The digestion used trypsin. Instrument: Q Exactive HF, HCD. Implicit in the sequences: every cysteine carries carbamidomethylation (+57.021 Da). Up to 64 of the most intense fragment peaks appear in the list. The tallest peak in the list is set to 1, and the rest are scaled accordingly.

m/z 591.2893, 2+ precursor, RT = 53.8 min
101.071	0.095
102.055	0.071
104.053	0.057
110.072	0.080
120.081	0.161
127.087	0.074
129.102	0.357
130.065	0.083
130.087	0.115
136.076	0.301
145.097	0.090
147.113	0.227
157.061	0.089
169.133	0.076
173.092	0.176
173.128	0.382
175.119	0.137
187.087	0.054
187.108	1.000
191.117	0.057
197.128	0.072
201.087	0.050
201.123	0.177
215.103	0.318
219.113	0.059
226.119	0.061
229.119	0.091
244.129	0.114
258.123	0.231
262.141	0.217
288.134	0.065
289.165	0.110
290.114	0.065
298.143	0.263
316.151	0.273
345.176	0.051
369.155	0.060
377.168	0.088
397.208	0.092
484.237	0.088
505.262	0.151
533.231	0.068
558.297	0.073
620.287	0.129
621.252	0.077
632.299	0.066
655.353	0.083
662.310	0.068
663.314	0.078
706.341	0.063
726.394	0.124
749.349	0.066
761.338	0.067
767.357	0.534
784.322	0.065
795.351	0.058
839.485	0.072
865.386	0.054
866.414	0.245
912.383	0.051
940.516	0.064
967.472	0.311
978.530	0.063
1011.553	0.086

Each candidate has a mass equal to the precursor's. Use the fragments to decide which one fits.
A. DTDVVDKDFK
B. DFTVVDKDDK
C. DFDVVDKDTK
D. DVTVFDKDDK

The peptide is DVTVFDKDDK (D). Matched b and y ions by option: 1 for A, 5 for B, 1 for C and 11 for D.

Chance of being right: 99%
Peak labels:
mz,ion
187.108,a2
767.357,y6
173.128,int VT-CO
129.102,y1-H2O
215.103,b2
967.472,y8
316.151,b3
298.143,b3-H2O
866.414,y7
147.113,y1
262.141,y2
201.123,int VT
120.081,imm. F
505.262,y4
620.287,y5
130.087,y1-NH3
244.129,y2-H2O
397.208,b4-H2O
484.237,y8^2
377.168,y3
749.349,y6-H2O